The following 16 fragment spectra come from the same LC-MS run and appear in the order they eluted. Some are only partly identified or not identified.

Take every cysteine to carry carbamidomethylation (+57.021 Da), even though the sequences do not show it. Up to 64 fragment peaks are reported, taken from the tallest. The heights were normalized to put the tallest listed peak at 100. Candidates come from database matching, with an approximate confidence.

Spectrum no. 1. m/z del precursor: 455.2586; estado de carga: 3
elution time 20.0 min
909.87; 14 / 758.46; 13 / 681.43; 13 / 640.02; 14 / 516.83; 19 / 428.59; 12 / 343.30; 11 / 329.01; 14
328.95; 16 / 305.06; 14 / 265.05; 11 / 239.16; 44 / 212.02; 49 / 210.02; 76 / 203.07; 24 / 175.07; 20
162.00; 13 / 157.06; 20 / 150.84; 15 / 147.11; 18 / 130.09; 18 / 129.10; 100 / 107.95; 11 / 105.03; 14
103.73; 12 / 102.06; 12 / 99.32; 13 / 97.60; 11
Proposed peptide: unassigned

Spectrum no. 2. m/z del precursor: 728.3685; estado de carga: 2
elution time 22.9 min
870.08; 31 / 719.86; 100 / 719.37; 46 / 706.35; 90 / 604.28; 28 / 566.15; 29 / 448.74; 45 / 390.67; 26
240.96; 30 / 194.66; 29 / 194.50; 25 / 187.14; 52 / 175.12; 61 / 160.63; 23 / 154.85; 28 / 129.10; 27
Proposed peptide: no confident match

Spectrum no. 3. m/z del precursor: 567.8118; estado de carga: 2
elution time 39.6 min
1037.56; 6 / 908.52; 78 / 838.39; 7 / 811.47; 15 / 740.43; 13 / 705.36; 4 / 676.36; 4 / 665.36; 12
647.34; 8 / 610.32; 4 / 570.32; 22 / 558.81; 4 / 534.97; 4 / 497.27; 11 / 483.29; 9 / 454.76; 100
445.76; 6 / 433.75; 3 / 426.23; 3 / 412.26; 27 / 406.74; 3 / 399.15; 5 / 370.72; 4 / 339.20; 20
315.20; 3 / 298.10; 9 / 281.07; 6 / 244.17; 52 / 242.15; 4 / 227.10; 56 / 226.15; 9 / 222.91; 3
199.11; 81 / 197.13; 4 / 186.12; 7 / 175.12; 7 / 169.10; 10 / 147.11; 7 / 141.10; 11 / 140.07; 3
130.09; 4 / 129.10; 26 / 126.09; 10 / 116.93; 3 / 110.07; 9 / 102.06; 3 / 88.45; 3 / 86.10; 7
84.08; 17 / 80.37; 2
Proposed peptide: PEPAK(ac)SAPAPK (prob. 99%)
Formula: C51H83N13O16
Mass error: +0.9 ppm
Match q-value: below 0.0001
Interpreted peaks: y1 = 147.11; y2 = 244.17; y3 = 315.20; y4 = 412.26; y5 = 483.29; y5^2+ = 242.15; y6 = 570.32; y7 = 740.43; y7^2+ = 370.72; y8 = 811.47; y9 = 908.52; y9^2+ = 454.76; y10 = 1037.56; b2 = 227.10; y1-H2O = 129.10; y1-NH3 = 130.09; y2-H2O = 226.15; y9-H2O^2+ = 445.76; b7-H2O = 705.36; a2 = 199.11; parent-H2O^2+ = 558.81; internal-PA-CO = 141.10; internal-PA = 169.10; internal-PAK(ac) = 339.20; internal-PAK(ac)S = 426.23; internal-PAK(ac)SA = 497.27; Imm-K-NH3 = 84.08; Imm-E = 102.06; Imm-K(ac)-NH3 = 126.09

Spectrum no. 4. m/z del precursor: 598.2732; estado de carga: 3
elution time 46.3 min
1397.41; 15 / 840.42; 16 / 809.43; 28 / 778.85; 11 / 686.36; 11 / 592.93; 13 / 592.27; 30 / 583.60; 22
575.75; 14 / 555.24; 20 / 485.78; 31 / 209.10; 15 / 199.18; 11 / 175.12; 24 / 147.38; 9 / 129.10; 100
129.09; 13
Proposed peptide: not identified

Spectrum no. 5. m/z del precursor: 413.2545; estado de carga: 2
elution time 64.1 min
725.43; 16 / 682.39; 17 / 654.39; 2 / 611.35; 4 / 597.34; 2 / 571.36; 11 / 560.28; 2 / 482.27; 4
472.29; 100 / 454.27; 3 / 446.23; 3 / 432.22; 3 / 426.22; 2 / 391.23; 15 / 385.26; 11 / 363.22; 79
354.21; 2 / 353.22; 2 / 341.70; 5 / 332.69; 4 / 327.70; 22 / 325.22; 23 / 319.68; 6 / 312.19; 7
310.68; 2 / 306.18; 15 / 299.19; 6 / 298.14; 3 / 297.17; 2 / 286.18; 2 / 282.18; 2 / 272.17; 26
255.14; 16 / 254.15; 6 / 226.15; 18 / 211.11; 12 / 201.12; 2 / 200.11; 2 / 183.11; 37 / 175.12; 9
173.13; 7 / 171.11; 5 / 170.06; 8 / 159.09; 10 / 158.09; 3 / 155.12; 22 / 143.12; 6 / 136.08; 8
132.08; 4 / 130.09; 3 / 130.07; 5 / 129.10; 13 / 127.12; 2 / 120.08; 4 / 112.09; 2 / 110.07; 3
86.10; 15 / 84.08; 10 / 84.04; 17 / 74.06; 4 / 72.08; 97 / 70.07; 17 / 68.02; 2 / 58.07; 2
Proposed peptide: unidentified

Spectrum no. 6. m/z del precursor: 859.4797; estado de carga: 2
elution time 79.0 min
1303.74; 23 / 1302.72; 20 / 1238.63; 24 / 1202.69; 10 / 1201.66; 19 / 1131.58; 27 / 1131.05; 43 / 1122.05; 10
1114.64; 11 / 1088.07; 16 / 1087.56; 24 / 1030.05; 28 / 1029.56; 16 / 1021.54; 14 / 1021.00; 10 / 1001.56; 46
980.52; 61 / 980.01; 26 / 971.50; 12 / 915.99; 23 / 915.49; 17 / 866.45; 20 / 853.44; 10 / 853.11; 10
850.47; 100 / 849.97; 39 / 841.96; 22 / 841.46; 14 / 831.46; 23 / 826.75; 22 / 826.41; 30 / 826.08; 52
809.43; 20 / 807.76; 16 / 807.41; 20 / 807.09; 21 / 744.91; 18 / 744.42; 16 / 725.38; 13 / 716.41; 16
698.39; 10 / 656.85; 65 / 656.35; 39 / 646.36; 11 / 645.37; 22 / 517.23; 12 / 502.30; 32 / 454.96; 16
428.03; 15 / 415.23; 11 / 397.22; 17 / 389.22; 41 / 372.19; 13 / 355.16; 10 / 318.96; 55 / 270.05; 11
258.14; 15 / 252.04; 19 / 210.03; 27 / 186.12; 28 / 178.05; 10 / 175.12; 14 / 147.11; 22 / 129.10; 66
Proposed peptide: unassigned

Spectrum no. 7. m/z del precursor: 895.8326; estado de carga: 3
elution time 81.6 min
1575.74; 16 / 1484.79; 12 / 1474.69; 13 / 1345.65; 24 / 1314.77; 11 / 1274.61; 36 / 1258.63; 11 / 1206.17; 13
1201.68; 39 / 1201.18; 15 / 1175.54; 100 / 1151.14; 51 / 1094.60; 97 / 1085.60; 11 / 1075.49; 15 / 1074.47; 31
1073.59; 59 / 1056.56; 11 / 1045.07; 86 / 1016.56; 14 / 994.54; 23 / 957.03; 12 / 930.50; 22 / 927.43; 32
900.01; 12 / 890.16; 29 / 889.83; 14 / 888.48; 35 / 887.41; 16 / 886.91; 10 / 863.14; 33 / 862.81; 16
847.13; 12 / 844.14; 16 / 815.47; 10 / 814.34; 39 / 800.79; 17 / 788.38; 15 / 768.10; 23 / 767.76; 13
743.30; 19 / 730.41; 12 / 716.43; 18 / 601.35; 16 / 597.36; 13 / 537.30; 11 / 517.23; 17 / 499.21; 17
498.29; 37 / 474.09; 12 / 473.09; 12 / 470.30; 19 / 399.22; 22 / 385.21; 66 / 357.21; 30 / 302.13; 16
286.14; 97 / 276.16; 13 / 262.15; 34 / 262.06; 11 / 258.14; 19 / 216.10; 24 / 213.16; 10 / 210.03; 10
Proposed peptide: unknown

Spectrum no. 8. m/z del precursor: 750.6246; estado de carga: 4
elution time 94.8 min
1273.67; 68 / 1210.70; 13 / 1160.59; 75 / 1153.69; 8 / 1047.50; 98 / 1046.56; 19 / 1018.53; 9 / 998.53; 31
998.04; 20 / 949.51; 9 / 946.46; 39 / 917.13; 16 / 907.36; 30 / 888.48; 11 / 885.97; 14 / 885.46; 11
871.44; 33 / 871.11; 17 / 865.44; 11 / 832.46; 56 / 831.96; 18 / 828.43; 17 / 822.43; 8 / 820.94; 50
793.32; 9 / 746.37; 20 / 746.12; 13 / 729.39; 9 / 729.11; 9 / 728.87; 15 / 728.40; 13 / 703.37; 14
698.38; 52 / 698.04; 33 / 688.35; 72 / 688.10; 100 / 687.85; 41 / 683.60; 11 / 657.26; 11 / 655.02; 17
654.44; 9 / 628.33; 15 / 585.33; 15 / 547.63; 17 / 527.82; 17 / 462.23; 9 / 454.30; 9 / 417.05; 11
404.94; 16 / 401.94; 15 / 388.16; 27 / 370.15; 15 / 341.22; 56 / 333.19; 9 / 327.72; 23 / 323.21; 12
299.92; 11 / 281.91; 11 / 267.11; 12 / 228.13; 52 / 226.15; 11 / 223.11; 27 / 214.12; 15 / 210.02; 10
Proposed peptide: no confident match
Seems to contain ions of: NILLTNEQLESAR, charge 2, m/z 750.90; its peaks: b2 = 228.13; y3 = 333.19; b3 = 341.22; b4 = 454.30; y4 = 462.23; y6 = 703.37; y8 = 946.46; y9 = 1047.50; y10 = 1160.59; y11 = 1273.67

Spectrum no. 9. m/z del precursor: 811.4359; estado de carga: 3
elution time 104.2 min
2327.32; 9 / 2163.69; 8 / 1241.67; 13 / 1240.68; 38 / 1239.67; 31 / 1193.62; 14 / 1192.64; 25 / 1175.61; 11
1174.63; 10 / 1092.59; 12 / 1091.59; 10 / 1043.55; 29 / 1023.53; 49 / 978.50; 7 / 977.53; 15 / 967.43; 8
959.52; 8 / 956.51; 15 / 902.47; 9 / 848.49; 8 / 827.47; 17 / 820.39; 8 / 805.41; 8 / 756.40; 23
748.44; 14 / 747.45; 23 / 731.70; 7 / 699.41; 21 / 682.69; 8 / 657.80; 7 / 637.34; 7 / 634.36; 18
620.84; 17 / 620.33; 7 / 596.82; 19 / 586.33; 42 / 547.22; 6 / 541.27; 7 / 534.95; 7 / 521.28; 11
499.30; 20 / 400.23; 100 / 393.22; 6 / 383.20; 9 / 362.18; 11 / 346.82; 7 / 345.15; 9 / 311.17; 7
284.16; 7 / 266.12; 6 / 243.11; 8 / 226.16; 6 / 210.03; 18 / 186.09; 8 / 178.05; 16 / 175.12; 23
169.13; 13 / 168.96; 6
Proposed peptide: not identified
Seems to contain ions of: AAIHQILTENTPVSEQLSVPQR, charge 3, m/z 811.10; its peaks: y1 = 175.12; y3 = 400.23; y4 = 499.30; b5 = 521.28; y5 = 586.33; b6 = 634.36; y6 = 699.41; b7 = 747.45; y7 = 827.47; y8 = 956.51; y9 = 1043.55; b10 = 1091.59; b11 = 1192.64; y11 = 1239.67

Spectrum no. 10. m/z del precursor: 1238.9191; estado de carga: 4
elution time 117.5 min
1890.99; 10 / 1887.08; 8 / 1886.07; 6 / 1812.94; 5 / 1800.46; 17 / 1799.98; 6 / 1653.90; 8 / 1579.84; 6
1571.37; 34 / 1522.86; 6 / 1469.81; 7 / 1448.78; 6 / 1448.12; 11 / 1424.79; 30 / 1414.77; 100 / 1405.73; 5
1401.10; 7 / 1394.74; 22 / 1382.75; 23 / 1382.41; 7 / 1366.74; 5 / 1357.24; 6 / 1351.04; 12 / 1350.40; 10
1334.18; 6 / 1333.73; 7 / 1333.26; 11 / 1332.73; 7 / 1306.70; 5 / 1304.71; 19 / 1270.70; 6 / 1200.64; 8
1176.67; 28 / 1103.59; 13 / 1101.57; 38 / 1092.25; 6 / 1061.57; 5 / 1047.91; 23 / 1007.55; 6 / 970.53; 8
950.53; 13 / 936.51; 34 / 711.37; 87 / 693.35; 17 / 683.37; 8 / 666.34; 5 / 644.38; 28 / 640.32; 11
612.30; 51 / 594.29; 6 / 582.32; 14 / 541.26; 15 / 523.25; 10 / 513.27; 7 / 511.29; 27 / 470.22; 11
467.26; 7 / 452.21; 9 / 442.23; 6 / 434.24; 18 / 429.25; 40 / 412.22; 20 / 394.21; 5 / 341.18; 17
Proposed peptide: not identified

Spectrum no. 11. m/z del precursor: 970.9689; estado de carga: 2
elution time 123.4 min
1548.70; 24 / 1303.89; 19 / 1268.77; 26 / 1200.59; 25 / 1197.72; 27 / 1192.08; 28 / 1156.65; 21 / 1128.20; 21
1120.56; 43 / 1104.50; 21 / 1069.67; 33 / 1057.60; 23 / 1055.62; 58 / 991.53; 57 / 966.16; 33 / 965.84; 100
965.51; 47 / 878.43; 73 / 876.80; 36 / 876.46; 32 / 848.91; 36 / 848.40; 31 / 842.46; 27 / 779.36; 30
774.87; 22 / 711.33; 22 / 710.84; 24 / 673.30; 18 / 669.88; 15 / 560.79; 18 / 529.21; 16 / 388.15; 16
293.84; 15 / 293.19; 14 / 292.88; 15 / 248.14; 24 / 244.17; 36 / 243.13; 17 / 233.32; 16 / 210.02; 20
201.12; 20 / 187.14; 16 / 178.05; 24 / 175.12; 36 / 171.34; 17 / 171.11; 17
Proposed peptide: unknown

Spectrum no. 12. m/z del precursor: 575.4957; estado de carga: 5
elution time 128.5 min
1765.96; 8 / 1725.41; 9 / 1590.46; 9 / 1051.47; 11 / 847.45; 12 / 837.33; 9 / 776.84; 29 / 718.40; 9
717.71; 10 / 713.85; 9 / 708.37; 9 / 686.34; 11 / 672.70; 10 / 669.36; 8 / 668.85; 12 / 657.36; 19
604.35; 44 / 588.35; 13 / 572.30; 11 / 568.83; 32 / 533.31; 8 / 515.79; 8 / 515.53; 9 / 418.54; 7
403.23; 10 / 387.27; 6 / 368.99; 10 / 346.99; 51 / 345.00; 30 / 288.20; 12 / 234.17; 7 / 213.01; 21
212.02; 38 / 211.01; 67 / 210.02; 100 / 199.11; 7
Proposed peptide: none found

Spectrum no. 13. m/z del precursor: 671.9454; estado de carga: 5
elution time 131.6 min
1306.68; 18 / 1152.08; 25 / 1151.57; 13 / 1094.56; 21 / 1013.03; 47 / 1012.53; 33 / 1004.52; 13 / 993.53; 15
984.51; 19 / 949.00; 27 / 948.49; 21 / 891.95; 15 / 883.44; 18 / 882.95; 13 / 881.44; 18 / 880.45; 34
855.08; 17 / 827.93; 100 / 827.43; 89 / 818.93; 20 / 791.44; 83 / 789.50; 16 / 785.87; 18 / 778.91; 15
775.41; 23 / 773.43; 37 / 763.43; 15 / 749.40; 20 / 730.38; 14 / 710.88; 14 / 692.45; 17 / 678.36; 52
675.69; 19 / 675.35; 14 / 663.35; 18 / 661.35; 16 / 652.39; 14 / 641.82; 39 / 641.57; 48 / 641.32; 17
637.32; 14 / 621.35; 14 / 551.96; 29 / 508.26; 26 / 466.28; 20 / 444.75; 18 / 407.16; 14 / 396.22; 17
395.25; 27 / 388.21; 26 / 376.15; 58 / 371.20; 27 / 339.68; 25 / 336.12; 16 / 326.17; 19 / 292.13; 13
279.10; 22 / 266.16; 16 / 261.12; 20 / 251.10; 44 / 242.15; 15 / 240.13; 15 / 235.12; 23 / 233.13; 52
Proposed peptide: unknown

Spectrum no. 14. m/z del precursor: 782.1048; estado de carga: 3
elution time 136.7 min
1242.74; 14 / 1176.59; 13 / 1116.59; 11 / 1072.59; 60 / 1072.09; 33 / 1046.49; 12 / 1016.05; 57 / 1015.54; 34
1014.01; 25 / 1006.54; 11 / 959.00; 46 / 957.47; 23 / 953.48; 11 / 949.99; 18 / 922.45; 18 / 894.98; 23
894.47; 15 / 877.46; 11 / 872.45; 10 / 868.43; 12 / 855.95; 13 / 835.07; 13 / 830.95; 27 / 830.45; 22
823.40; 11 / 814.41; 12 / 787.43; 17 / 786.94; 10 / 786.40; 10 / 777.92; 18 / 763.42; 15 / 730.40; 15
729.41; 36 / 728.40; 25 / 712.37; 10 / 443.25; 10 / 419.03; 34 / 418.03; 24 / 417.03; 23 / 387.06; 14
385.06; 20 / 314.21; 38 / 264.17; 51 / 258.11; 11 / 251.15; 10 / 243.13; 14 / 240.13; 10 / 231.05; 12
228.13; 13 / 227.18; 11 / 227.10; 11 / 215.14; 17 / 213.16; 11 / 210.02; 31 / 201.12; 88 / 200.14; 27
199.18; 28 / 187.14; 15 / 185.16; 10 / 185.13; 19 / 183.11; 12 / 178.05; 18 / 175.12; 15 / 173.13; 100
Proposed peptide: unknown

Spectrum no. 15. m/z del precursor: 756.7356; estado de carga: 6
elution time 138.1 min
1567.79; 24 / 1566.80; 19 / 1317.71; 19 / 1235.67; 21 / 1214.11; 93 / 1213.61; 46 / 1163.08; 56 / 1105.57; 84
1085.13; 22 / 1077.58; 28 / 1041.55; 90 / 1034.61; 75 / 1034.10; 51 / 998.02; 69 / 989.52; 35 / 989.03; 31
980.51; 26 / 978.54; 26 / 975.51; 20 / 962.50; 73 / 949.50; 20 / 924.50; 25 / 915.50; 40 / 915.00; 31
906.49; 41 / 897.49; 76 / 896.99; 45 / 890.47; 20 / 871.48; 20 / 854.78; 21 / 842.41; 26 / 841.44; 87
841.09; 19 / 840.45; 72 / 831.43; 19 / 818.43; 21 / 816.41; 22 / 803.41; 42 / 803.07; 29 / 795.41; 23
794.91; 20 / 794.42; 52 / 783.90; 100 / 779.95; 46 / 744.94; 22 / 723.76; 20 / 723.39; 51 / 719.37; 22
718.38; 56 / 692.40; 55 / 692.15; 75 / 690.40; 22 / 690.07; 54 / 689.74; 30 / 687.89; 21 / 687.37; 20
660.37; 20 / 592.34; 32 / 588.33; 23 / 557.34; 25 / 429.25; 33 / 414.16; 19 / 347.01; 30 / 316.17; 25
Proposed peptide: no confident match

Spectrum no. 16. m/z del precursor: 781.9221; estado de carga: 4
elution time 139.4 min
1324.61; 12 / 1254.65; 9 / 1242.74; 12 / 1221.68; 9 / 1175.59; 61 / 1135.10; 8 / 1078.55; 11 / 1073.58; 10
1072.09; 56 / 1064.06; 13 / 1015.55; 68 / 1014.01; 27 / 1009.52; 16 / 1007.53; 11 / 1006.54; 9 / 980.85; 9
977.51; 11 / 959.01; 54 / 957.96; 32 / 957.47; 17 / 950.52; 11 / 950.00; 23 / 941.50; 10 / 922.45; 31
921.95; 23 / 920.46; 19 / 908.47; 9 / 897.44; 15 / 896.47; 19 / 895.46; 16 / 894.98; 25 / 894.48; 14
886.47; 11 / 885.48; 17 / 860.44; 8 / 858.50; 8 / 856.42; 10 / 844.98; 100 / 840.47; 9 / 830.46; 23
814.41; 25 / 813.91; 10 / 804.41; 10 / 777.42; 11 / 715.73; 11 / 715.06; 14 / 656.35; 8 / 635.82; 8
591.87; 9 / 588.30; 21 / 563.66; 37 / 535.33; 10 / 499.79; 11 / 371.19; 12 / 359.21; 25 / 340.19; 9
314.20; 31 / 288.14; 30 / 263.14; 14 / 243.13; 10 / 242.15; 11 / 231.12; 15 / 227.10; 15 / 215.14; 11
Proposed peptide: no confident match

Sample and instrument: The study's record names Homo sapiens and Mus musculus. Cleavage enzyme: trypsin. Instrument | Q Exactive.